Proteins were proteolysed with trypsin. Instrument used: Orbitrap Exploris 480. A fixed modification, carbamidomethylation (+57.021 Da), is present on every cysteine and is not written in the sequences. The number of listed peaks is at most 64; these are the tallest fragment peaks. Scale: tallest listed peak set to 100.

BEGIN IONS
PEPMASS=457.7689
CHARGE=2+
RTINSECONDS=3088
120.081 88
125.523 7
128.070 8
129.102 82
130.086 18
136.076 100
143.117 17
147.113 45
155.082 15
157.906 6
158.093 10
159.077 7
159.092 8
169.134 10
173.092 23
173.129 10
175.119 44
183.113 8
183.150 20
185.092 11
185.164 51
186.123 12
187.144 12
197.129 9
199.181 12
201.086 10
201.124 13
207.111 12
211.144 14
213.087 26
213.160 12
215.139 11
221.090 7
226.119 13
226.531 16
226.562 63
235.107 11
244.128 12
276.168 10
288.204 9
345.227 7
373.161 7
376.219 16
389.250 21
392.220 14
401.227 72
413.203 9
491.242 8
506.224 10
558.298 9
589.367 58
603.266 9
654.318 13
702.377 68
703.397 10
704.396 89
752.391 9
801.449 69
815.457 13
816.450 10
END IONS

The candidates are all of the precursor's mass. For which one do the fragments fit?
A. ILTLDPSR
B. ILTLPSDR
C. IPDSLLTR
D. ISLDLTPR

Which one? C, IPDSLLTR.

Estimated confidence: 0.99
Fragment ions: y6 704.396; y7 2+ 401.227; y7 801.449; y5 589.367; y1 175.119; y3 389.250; a2 183.150; y7-H2O 2+ 392.220; b2 211.144; y2 276.168; y1-NH3 158.093; b4 413.203